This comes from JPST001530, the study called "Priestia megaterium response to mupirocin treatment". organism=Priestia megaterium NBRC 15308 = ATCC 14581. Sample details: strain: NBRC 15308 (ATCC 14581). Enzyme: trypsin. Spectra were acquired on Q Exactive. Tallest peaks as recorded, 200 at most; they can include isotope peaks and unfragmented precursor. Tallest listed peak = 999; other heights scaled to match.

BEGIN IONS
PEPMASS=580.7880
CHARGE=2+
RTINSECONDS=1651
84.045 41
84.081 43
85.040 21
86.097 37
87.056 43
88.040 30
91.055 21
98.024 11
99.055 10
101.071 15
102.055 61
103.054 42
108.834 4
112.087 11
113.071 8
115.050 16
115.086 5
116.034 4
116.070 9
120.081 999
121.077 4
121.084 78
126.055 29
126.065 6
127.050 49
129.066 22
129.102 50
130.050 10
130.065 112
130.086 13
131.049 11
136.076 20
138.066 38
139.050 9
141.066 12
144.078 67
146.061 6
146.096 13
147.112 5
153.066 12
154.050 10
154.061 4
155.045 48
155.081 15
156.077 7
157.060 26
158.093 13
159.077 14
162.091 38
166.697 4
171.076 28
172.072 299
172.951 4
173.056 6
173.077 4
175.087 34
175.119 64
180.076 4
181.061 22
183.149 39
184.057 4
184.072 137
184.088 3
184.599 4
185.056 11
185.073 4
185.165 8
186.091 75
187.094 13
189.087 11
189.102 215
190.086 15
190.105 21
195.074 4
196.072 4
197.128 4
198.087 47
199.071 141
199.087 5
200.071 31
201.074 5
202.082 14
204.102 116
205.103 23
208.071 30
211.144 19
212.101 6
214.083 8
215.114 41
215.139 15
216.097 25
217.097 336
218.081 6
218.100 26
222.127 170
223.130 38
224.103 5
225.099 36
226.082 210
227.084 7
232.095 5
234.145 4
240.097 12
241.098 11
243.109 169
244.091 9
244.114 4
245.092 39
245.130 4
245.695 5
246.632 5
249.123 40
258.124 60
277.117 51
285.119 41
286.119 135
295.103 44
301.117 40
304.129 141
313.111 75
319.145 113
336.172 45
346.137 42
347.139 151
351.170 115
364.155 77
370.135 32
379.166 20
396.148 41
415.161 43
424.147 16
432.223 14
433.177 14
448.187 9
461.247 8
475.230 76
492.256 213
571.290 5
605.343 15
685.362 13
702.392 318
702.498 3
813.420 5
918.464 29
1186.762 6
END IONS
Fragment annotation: 175.119 is y1 | 492.256 is y4 | 605.343 is y5 | 702.392 is y6 | 918.464 is y8 | 172.072 is b2 | 243.109 is b3 | 158.093 is y1-NH3 | 475.230 is y4-NH3 | 685.362 is y6-NH3 | 813.420 is y7-H2O | 154.061 is b2-H2O | 155.045 is b2-NH3 | 225.099 is b3-H2O | 226.082 is b3-NH3 | 313.111 is b4-NH3 | 87.056 is a1 | 144.078 is a2 | 215.114 is a3 | 198.087 is int. GAS-H2O | 216.097 is int. GAS | 84.045 is Imm-E-H2O | 86.097 is Imm-L/I | 102.055 is Imm-E | 112.087 is Imm-R-NH3 | 136.076 is Imm-Y | 173.077 is b2 isotope | 227.084 is b3-NH3 isotope | 244.114 is b3 isotope
What it could be:
1. NGASEPLPGYR (confidence 0.99)
Formula: C50H77N15O17
Calculated monoisotopic mass: 1159.5622 Da
Backbone bonds with an ion: 6 of 10
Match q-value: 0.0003
Organism: Priestia megaterium
Observed mass: 1159.561 Da
Order not shown by the fragments: N1-G2, S4-E5, P8-Y10